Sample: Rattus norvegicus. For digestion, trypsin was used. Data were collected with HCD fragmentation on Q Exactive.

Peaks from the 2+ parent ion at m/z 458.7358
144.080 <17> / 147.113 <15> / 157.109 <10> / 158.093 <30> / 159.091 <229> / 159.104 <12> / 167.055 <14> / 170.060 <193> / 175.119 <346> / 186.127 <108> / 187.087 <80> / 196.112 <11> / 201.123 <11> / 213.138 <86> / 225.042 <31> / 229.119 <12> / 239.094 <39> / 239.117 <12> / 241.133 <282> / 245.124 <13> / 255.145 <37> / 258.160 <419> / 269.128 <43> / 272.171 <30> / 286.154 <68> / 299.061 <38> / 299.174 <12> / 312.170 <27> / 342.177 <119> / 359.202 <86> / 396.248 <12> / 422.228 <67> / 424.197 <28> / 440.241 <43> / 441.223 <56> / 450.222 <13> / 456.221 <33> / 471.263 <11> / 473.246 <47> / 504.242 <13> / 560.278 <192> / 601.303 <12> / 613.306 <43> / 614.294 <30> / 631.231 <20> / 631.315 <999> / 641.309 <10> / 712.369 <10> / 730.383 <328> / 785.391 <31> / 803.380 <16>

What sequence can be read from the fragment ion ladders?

For the precursor at m/z 458.7358 in charge state 2+, the neutral mass is 915.457 Da.

Start at 19.018 (water plus a proton) and follow the y series from the C-terminus:
y1 175.119: +156.101 = R
y(n) 560.278: +385.159 = an unread stretch
y(n) 631.315: +71.037 = A
From the final y ion to the full peptide (MH+): 285.15 = a gap, perhaps E + R, or V + W

The b series goes from the N-terminus, and its starting value is a proton (1.007):
b2 286.154: +285.147 = a gap, perhaps E + R, or V + W
b(n) 613.306: +327.152 = an unread stretch
Mass difference, last b ion to MH+ minus H2O: 285.15 = a gap, perhaps E + R, or V + W

The complement of y 560.278 lies 256.11 from b 613.306: a mass that would fit Q + Q
The complement of y 175.119 lies 129.05 from b 613.306: E

Together the steps give [gap 285.147]A[gap 256.11]ER, with each open stretch written as its mass.

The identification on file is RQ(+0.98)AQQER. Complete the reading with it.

285.147 Da is RQ(+0.98), whose residues add up to 285.144.
256.11 Da is QQ, whose residues add up to 256.117.
The peptide's calculated mass is 915.452 Da.

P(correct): 0.85
Assignments:
y1 +R: 175.12
y4 +QQE: 560.28
y5 +A: 631.32
b2 +RQ(+0.98): 286.15
b5 +AQQ: 613.31
y1-H2O: 157.11
y1-NH3: 158.09
y5-NH3: 614.29
precursor-NH3^2: 450.22